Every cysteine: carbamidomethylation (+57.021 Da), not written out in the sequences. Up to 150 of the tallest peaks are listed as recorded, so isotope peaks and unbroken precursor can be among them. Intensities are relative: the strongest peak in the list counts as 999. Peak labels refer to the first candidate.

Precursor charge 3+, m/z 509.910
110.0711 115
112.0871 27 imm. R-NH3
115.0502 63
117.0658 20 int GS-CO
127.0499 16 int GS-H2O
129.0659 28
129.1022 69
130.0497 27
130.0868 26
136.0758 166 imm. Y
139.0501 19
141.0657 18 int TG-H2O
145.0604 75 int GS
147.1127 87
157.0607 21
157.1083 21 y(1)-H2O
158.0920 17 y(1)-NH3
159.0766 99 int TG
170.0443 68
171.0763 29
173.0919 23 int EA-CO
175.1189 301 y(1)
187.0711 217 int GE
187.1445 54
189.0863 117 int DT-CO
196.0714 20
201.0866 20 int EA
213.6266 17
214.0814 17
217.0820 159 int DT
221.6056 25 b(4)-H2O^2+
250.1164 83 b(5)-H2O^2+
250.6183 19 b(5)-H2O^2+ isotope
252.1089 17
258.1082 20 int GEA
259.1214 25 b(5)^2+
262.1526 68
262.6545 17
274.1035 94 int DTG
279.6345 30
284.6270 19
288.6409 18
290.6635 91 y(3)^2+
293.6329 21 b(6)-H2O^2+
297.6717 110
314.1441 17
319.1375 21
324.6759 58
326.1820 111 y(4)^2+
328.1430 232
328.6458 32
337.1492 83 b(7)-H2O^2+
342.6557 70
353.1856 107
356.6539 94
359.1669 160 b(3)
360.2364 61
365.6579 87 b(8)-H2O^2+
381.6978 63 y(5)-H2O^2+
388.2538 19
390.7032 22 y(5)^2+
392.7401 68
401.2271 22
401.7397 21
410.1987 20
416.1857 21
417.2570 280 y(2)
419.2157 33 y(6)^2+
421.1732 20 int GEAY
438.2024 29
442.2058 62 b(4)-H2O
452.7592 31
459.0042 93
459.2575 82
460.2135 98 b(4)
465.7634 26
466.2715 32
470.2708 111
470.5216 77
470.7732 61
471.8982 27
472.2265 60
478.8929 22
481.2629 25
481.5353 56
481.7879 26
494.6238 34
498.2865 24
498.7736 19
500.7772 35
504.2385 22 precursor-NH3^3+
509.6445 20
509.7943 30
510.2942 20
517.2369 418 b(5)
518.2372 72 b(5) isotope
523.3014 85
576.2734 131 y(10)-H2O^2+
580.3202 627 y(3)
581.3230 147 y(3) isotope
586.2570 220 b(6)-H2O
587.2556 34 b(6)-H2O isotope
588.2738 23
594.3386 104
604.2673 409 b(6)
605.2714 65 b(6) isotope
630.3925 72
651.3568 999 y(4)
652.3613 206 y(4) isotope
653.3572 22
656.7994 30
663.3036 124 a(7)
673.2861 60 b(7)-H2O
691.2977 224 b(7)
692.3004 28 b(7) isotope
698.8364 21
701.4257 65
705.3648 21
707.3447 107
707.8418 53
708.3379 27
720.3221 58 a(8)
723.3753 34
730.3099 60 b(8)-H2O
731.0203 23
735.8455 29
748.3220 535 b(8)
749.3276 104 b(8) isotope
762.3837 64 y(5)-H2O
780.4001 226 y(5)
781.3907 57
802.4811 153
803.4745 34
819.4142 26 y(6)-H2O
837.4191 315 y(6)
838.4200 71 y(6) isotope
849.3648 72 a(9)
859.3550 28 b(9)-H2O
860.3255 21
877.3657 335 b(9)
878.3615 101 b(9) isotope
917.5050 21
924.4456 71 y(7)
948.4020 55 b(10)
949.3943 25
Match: RSDTGSSGEAYK[GG]R, 0.99
Molecular formula: C60H98N22O25; Calculated monoisotopic mass: 1526.7073 Da; Protein: Presenilin-associated rhomboid-like protein, mitochondrial (Parl, Q5XJY4); Taxon: Mus musculus

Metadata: Sample: Mus musculus. Sample conditions: material: macrophages; treatment: lipopolysaccharide; extract: K-ε-GG ubiquitin remnant peptide enrichment. Enzymatic digestion was performed using trypsin. Acquisition details: instrument Q Exactive, fragmentation HCD.